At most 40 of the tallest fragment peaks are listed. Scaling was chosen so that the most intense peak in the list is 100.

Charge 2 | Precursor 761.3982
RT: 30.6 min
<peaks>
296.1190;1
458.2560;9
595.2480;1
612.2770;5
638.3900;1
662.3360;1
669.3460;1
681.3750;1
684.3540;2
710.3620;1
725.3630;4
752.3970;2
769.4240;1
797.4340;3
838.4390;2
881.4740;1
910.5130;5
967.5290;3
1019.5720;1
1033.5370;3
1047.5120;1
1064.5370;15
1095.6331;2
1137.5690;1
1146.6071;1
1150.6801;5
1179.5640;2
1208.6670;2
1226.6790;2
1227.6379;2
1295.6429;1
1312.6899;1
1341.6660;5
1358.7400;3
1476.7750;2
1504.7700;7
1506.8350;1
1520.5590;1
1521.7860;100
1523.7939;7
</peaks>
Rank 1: KTIDPELLGKMNY - 99%
Formula: C68H112N16O21S
Calculated mass: 1520.7909 Da
Precursor mass error: -5.9 ppm
Bonds covered: 8 of 12
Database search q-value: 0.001
Organism: Homo sapiens
Neutral mass: 1520.782 Da
Assigned peaks: y2 296.1190, y5 612.2770, y6 725.3630, y7 838.4390, y9 1064.5370, y10 1179.5640, b4 458.2560, b6 684.3540, b7 797.4340, b8 910.5130, b9 967.5290, b10 1095.6331, b11 1226.6790, y5-NH3 595.2480, y9-NH3 1047.5120, b11-H2O 1208.6670, b12-NH3++ 662.3360, parent-H2O++ 752.3970, parent 1521.7860, int(PELLGK) 638.3900

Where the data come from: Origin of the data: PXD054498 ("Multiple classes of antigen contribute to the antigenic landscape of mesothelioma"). Biological source: Homo sapiens. The sample: material: pleural effusion cells; clinical group: epithelioid malignant pleural mesothelioma; extract: HLA class I peptides (W6/32 immunoprecipitation). No protease was added before measurement. MS/MS acquired on Bruker Daltonics timsTOF series.